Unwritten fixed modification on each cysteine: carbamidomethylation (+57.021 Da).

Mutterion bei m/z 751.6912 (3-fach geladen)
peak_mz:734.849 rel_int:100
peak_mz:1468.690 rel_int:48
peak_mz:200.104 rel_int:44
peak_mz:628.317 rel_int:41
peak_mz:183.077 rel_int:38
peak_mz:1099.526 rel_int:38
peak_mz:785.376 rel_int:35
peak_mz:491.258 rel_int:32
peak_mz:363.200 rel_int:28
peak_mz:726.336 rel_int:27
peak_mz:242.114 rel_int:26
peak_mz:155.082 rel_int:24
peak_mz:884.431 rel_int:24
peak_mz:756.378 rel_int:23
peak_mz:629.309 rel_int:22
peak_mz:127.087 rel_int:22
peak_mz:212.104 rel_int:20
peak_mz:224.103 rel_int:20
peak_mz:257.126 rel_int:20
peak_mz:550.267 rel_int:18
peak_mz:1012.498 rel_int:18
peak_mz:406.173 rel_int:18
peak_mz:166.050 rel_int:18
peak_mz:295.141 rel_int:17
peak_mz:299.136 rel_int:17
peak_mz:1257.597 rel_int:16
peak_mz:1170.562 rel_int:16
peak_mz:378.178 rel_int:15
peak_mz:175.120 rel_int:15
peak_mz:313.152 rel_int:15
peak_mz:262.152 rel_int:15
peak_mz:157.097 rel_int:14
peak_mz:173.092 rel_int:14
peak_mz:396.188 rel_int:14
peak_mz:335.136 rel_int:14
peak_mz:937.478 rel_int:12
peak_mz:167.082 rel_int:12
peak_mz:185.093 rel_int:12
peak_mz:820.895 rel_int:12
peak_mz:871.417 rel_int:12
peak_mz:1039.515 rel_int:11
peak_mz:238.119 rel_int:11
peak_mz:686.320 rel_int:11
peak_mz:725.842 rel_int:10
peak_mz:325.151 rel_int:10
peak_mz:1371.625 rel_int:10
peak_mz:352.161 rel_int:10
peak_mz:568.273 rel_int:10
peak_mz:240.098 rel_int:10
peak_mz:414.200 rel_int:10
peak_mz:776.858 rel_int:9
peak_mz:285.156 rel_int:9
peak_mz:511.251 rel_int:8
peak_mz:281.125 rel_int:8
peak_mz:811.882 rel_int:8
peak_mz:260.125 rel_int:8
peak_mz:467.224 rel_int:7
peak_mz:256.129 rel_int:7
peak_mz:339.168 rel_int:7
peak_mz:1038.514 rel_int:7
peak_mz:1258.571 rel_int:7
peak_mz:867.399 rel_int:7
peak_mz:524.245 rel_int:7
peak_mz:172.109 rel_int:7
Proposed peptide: AQGPSATATPNSASQQQHQTSR
Probability correct: 99%
PTMs: none
Calculated monoisotopic mass: 2252.0530 Da
Precursor mass error: -0.5 ppm
Explained intensity: 83%
Cleavages seen: 17 of 21
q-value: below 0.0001
Species: Neurospora crassa
Assigned peaks: y13²⁺ (734.849), y13 (1468.690), b2 (200.104), y5 (628.317), b2-NH3 (183.077), y9 (1099.526), b9 (785.376), y4 (491.258), y3 (363.200), y13-NH3²⁺ (726.336), internal GPS (242.114), internal GP (155.082), y7 (884.431), y6 (756.378), y11²⁺ (629.309), internal GP-CO (127.087), internal PN (212.104), internal GPS-H2O (224.103), b3 (257.126), y9²⁺ (550.267), y8 (1012.498), internal TPN-H2O (295.141), internal PNS (299.136), y11 (1257.597), y10 (1170.562), y1 (175.120), internal TPN (313.152), y2 (262.152), internal PS-CO (157.097), internal AT (173.092), internal PS-H2O (167.082), internal PS (185.093), y15²⁺ (820.895), y16²⁺ (871.417), internal PSA-H2O (238.119), y12²⁺ (686.320), y13-H2O²⁺ (725.842), y12 (1371.625), b3-NH3 (240.098), y14-NH3²⁺ (776.858), internal PNS-H2O (281.125), y15-H2O²⁺ (811.882), internal SAT (260.125), internal PSA (256.129), y7-NH3 (867.399), a2 (172.109)

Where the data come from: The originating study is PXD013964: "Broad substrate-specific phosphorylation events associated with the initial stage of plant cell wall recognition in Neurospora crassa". Derived from Neurospora crassa. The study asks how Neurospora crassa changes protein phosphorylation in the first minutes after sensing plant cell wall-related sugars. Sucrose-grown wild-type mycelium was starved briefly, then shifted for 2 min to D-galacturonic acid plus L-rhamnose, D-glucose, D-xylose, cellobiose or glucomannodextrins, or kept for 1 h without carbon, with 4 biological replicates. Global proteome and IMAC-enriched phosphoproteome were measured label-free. Conditions of this sample: strain: FGSC 2489; genotype: wild type; medium: Vogel's salts, pre-grown on 2% sucrose; treatment: D-xylose; dose: 2 mM; time: 2 minute. The protease used was trypsin. Mass spectrometer used: Q Exactive.